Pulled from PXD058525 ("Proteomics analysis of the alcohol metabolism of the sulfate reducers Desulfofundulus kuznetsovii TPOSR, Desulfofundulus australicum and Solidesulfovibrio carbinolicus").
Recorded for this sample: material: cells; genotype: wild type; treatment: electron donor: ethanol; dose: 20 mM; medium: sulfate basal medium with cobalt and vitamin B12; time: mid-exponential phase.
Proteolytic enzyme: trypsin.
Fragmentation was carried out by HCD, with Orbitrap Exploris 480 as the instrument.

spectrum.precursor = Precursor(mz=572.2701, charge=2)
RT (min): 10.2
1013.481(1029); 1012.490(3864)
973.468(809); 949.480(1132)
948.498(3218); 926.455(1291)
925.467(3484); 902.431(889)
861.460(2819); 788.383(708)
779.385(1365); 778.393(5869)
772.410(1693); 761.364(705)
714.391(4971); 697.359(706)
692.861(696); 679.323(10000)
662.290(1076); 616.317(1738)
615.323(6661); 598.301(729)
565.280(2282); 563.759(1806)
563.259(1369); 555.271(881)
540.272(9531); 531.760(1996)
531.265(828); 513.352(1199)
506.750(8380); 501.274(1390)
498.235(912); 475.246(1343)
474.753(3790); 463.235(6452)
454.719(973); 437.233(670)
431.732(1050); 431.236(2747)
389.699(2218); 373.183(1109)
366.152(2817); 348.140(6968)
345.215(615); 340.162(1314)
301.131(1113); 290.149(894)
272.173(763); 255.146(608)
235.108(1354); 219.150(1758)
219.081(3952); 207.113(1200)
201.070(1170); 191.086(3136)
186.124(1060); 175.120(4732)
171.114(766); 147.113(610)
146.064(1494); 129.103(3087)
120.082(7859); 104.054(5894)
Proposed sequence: MSFVNKM(ox)DR [secure]
Modifications: oxidation on M7
Chemical formula: C47H78N14O15S2
Precursor error: +3.8 ppm
Bonds covered: 7 of 8
From protein: Elongation factor G (fusA, A0A4P6HNU5)
Location: 131-139
Residues the ladder does not order: K6-M7
Assignments: 175.120 (y1); 290.149 (y2); 565.280 (y4); 679.323 (y5); 340.162 (y5++); 778.393 (y6); 389.699 (y6++); 925.467 (y7); 463.235 (y7++); 1012.490 (y8); 506.750 (y8++); 219.081 (b2); 366.152 (b3); 373.183 (y3-CH4SO); 615.323 (y5-CH4SO); 662.290 (y5-NH3); 714.391 (y6-CH4SO); 761.364 (y6-NH3); 861.460 (y7-CH4SO); 431.236 (y7-CH4SO++); 454.719 (y7-NH3++); 948.498 (y8-CH4SO); 474.753 (y8-CH4SO++); 498.235 (y8-NH3++); 201.070 (b2-H2O); 348.140 (b3-H2O); 191.086 (a2); 540.272 (parent-CH4SO++); 563.259 (parent-H2O++); 563.759 (parent-NH3++); 207.113 (internal SF-CO); 235.108 (internal SF); 104.054 (imm(M)); 120.082 (imm(F))